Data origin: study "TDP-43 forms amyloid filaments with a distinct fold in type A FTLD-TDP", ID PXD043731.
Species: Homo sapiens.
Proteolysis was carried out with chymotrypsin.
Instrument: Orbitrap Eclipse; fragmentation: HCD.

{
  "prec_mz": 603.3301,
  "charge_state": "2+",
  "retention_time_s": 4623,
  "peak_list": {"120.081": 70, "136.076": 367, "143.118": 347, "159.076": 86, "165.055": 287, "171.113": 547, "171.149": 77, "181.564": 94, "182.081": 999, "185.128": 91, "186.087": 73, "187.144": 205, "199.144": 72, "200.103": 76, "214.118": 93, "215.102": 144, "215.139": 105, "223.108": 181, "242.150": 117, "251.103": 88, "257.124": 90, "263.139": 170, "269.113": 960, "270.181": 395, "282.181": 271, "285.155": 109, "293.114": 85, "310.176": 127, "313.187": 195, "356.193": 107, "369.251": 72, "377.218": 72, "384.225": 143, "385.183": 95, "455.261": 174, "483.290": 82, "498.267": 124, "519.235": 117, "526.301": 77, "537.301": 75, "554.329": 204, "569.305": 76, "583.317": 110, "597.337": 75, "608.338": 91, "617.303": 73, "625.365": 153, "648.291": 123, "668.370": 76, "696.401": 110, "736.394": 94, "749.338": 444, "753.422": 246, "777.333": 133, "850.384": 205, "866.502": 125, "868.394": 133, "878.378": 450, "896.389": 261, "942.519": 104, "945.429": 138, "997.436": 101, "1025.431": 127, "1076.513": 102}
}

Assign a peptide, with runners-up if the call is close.
AVVVNAAQLASY
Certainty: very strong, 99%
Lower-ranked matches: none

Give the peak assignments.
{"182.08": "y1", "269.11": "y2", "171.11": "b2", "270.18": "b3", "369.25": "b4", "483.29": "b5", "554.33": "b6", "625.37": "b7", "753.42": "b8", "866.50": "b9", "251.10": "y2-H2O", "537.30": "b6-NH3", "608.34": "b7-NH3", "736.39": "b8-NH3", "143.12": "a2", "159.08": "internal-AS", "171.15": "internal-VV-CO", "185.13": "internal-LA", "186.09": "internal-NA", "199.14": "internal-VV", "200.10": "internal-AQ", "214.12": "internal-VN", "242.15": "internal-QL", "257.12": "internal-NAA", "285.16": "internal-VNA", "313.19": "internal-VVN", "356.19": "internal-VNAA", "384.23": "internal-VVNA", "385.18": "internal-NAAQ", "136.08": "imm Y"}

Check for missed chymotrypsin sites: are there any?
Cleavage did not occur after L9; the total is 1.